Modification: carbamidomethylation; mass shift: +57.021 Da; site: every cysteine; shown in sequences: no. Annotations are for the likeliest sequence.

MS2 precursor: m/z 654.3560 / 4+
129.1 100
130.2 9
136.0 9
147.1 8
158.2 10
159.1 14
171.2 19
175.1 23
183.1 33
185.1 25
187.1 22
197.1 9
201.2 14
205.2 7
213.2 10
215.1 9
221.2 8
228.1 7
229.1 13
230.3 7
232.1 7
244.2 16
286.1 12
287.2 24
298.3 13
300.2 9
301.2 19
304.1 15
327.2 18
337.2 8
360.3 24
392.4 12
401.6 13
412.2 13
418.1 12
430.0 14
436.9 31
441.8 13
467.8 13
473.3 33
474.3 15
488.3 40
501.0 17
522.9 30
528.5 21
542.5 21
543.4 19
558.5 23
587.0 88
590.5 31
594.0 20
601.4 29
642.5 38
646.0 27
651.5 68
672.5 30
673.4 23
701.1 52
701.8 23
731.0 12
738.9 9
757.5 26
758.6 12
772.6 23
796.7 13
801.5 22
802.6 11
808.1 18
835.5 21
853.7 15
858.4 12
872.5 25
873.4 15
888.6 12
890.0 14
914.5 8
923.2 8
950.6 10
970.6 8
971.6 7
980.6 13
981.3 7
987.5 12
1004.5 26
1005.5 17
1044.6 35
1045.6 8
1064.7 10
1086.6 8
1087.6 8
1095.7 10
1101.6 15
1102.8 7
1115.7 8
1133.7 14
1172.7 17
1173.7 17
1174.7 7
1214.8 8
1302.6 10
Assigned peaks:
ion	m/z
y1 +R	175.1
y23++	1214.8
b2 +GE	187.1
b5 +ATA	430.0
b7 +EL	672.5
b9 +LE	914.5
b20++	1004.5
y2-H2O	228.1
y4-H2O	488.3
b5-H2O	412.2
a2	159.1
Top hit: GEATAELLELAELTGIPVVTTLM[+15.9949]AR
Match probability: 90%
Modifications: oxidation on M23
Mass error: +0.5 ppm
Share of listed intensity explained: 11%
Bonds covered: 6 of 24
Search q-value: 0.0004
Protein's organism: Mycolicibacterium smegmatis
Order not fixed by the main ion series: G1-E2, A3-A5, E6-L7, L8-E9, L10-T20, T21-A24

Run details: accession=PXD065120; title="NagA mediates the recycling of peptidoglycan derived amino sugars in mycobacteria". In terms of species, the sample is from Mycolicibacterium smegmatis. Digested with trypsin. The instrument used was Orbitrap Fusion. The fragment scans are low resolution (about ±0.5 m/z).